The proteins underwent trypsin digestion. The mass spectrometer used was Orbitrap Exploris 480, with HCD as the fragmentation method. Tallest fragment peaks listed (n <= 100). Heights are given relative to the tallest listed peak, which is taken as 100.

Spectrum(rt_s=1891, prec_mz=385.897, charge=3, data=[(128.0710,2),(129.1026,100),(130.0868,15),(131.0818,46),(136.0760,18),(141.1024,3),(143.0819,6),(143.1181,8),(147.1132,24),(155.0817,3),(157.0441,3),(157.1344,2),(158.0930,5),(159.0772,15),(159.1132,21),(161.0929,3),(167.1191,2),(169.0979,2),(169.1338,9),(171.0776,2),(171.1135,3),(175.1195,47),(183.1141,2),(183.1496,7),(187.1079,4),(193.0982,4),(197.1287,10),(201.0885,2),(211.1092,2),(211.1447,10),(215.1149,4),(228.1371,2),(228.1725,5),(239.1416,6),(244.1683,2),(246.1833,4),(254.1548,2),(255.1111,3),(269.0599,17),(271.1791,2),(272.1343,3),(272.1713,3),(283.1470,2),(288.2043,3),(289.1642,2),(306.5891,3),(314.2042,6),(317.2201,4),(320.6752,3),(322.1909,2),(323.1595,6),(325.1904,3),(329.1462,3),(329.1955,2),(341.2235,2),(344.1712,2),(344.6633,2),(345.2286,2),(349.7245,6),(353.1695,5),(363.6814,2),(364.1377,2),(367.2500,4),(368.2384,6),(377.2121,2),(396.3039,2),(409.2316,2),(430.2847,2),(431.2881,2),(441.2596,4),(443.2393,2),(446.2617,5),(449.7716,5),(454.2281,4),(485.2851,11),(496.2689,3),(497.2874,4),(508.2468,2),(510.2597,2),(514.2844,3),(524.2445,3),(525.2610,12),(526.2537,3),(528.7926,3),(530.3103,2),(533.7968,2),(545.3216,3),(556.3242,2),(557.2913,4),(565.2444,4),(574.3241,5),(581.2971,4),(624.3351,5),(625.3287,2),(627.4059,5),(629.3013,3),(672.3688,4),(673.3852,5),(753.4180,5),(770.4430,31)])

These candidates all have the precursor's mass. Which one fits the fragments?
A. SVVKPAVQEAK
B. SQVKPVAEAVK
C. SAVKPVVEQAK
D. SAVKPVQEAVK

D.

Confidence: 0.99
Ions assigned:
y1-H2O 129.10
y1-NH3 130.09
a2 131.08
y1 147.11
b2 159.08
y3²⁺ 159.11
y2-H2O 228.17
y2 246.18
y3 317.22
int. PVQ 325.19
int. QEA 329.15
y7-NH3²⁺ 377.21
y8-NH3²⁺ 441.26
y4 446.26
y8²⁺ 449.77
int. PVQE 454.23
y5-NH3 557.29
y5 574.32
int. PVQEAV 624.34
y6 673.39
y7-NH3 753.42
y7 770.44